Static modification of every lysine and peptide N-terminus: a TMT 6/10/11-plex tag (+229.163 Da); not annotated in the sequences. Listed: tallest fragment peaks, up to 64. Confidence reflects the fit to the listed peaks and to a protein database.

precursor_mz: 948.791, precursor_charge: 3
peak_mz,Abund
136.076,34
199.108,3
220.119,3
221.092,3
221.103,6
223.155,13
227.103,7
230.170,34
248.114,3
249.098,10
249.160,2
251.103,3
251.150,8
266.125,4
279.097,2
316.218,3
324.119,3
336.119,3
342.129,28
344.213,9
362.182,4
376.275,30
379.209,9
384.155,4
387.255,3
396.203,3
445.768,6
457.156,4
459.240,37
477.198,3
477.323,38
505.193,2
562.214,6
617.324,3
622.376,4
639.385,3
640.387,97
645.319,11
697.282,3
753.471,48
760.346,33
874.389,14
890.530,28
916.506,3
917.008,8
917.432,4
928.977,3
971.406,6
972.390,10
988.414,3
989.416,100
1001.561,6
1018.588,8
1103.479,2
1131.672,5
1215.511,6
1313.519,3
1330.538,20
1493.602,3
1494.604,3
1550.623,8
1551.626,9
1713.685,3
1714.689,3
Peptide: NDWDNDPEDYGYLQHIYTK (very strong, 99%)
Molecular formula: C123[13C]8H184N28[15N]2O41
Backbone bonds with an ion: 17 of 18
Protein match: alpha-glucosidase (Mal-A5, Q5U124)
Residues: 263-281
Species: Drosophila melanogaster
Peak identities:
989.416  b6
640.387  y3
753.471  y4
477.323  y2
459.240  b2
230.170  tag ion
136.076  imm. Y
760.346  b4
376.275  y1
890.530  y5
342.129  DPE internal
1330.538  b9
874.389  b5
223.155  HI-CO internal
645.319  b3
972.390  b6-NH3
344.213  b1
379.209  LQH internal
1551.626  b11 isotope
1018.588  y6
251.150  HI internal
1550.623  b11
227.103  PE internal
971.406  b6-H2O
1001.561  y6-NH3
445.768  y5++
562.214  PEDYG internal
1215.511  b8
1131.672  y7
266.125  QH internal
384.155  YGY internal
457.156  DPED internal
622.376  y3-H2O
1714.689  b12 isotope
336.119  DYG internal
221.092  YG internal
1313.519  b9-NH3
1494.604  b10 isotope
1493.602  b10
199.108  PE-CO internal
617.324  a3
316.218  a1
324.119  DPE-H2O internal
1713.685  b12
251.103  DY-CO internal
279.097  DY internal
505.193  PEDY internal

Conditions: Organism(s): Drosophila melanogaster. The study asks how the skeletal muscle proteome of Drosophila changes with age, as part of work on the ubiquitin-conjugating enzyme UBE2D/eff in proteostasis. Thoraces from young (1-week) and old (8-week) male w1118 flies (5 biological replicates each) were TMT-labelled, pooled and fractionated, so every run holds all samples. Sample details: run type: fraction series; strain: w1118; material: thorax (skeletal muscle), male; mixed conditions: age 1 week and 8 weeks; fraction: 11. Protease used: trypsin. The mass spectrometer used was Orbitrap Fusion, with HCD as the fragmentation method.